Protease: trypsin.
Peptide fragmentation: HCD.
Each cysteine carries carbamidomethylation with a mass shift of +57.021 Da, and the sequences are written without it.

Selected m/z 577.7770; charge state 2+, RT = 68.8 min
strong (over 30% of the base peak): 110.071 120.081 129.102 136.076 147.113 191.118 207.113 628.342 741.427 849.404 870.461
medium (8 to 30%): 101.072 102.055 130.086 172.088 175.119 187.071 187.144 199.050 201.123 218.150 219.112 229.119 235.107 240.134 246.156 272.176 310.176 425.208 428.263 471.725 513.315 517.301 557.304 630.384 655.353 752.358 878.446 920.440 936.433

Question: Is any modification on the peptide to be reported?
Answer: The answer is no.

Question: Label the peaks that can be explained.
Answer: Imm-Y (136.076), y1 (175.119), a2 (207.113), b2 (235.107), y2 (246.156), y7^2 (425.208), y6 (752.358), y7 (849.404), y8 (920.440)

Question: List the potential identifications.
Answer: AYAPYDDLAR
Probability correct: 0.99

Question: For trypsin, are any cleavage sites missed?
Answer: None.

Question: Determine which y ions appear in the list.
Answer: y1, y2, y6, y7 and y8.